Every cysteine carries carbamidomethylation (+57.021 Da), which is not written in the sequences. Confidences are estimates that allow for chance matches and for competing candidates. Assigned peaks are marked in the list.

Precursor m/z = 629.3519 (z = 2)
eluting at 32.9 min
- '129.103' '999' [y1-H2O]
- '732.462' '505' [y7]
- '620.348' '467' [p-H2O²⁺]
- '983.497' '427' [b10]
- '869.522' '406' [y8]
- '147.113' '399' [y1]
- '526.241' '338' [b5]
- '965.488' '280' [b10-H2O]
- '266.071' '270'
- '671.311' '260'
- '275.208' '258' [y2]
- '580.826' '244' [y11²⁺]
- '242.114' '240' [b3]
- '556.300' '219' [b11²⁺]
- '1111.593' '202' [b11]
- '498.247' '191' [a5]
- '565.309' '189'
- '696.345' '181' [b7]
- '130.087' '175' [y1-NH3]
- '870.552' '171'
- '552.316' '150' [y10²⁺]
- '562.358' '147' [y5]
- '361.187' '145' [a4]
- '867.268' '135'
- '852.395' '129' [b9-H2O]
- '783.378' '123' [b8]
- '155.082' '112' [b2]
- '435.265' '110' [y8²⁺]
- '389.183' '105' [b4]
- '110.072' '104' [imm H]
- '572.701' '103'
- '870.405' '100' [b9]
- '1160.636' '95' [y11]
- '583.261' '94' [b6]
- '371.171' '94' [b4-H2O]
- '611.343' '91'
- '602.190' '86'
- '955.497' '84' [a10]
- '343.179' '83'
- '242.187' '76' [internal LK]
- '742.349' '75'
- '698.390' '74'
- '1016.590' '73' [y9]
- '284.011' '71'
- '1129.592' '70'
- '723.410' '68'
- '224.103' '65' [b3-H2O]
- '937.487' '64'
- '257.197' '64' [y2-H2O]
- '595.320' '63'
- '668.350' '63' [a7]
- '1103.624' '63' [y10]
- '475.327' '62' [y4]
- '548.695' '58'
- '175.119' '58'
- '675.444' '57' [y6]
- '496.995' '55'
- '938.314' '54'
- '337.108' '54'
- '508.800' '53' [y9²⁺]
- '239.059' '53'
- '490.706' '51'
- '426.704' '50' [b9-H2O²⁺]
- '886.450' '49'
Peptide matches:
- PGSFHGLSSLKK - 99%
Mods: none
Calculated monoisotopic mass: 1256.6877 Da
Precursor error: +1.2 ppm
Cleavages seen: 11 of 11
Protein match: Leucine-rich repeat-containing protein 4 (LRRC4, Q9HBW1)
Organism: Homo sapiens

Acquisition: The sample originates from Homo sapiens. The enzyme used for digestion was trypsin. The peptide ions were fragmented by HCD.